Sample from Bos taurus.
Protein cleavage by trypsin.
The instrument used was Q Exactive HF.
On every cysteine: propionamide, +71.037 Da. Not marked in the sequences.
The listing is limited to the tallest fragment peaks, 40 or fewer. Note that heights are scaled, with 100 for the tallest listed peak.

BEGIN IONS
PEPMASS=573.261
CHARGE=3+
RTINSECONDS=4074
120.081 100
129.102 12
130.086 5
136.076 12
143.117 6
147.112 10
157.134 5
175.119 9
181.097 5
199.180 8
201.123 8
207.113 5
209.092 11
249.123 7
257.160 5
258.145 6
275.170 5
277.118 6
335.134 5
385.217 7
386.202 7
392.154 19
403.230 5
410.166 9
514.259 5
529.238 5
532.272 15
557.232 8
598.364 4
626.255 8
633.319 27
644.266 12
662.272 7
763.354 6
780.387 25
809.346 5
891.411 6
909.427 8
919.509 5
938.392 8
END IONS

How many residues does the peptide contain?
A total of 15 residues.

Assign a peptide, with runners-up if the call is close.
{"EPGSGFSFEFTEQQK": "99%"}

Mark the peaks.
120.081 immonium F
129.102 y1-H2O+
130.086 y1-NH3+
147.112 y1+
209.092 b2-H2O+
249.123 FT internal
257.160 y2-H2O+
258.145 y2-NH3+
275.170 y2+
277.118 FE internal
385.217 y3-H2O+
386.202 y3-NH3+
403.230 y3+
410.166 b5-H2O+
514.259 y4-H2O+
532.272 y4+
557.232 b6-H2O+
633.319 y5+
644.266 b7-H2O+
662.272 b7+
763.354 y6-NH3+
780.387 y6+
809.346 b8+
891.411 y7-H2O+
909.427 y7+
938.392 b9+

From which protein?
Medium-chain specific acyl-CoA dehydrogenase, mitochondrial (ACADM, Q3SZB4), residues 32 to 46.

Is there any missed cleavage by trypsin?
Zero missed sites.

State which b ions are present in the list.
b7, b8 and b9.